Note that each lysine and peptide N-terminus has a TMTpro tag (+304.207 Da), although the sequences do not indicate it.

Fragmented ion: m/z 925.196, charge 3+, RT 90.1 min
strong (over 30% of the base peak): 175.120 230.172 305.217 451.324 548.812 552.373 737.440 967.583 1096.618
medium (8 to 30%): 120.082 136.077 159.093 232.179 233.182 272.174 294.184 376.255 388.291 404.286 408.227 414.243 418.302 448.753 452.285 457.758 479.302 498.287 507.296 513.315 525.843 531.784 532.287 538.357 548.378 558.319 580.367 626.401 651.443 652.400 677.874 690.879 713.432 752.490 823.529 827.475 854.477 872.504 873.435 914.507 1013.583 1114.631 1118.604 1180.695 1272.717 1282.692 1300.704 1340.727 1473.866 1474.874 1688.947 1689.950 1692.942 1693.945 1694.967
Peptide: AHLSNSVTWPPVNVGSATVTK 99%
Modifications: only the fixed ones
Calculated monoisotopic mass: 2772.5420 Da
Matched intensity: 59%
Protein: G-protein coupled receptor-associated sorting protein 2 (Gprasp2, Q8BUY8)
Measured neutral mass: 2772.566 Da
Residues the ladder does not order: P10-V12, N13-V14, G15-S16
Assignments: 451.32: y1 | 552.37: y2 | 651.44: y3 | 752.49: y4 | 823.53: y5 | 967.58: y7 | 1180.70: y9 | 1473.87: y12 | 737.44: y12^2+ | 376.26: b1 | 513.32: b2 | 626.40: b3 | 713.43: b4 | 827.48: b5 | 414.24: b5^2+ | 914.51: b6 | 457.76: b6^2+ | 1013.58: b7 | 507.30: b7^2+ | 1114.63: b8 | 1300.70: b9 | 448.75: b6-18^2+ | 498.29: b7-18^2+ | 1096.62: b8-18 | 548.81: b8-18^2+ | 1282.69: b9-18 | 1272.72: a9 | 294.18: int. PPV | 408.23: int. PPVN | 159.09: immonium W | 305.22: whole tag | 1474.87: y12 isotope

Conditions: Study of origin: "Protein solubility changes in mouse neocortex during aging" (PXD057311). Species sampled: Mus musculus. The protein sample was treated with trypsin for digestion. Acquired on Orbitrap Exploris 480 with HCD.